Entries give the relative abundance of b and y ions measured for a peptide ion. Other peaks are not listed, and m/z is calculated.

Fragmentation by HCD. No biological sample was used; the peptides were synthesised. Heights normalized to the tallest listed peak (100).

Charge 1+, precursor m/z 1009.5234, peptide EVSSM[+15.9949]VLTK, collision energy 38
(248.16 100%) y2
(361.24 78%) y3
(229.12 74%) b2
(460.31 45%) y4
(403.18 43%) b4
(550.22 42%) b5
(147.11 41%) y1
(316.15 38%) b3
(649.29 15%) b6